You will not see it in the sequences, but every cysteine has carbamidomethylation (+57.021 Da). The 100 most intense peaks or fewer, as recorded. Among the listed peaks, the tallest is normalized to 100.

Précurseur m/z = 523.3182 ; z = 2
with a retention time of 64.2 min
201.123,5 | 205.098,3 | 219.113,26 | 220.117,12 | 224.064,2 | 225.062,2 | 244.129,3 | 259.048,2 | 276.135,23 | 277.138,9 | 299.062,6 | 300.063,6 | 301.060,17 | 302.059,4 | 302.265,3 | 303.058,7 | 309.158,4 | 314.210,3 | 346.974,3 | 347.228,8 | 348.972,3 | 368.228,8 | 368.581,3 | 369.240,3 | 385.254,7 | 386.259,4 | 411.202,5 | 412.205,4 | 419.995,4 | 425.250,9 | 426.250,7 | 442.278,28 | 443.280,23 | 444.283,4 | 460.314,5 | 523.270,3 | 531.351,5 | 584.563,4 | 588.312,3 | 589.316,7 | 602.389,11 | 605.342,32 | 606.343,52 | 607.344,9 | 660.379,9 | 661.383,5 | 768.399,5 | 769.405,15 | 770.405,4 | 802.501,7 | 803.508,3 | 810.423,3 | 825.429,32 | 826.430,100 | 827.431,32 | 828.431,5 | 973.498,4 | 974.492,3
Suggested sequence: SGVSLAALK[+72.0211]K [very low]
Fragment annotation:
m/z 244.129: b(3)
m/z 347.228: y(2)
m/z 460.314: y(3)
m/z 531.351: y(4)
m/z 602.389: y(5)
m/z 802.501: y(7)
m/z 803.508: y(7) 13C

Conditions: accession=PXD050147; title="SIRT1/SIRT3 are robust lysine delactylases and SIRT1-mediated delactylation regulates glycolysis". The sample was prepared from Homo sapiens. Sample details: strain: HepG2; material: cells; health: hepatoblastoma; genotype: SIRT1 knockout; extract: lysine lactylation peptide enrichment (pan anti-Kla). Proteolytic enzyme: trypsin. Recorded with HCD fragmentation (instrument: Q Exactive HF).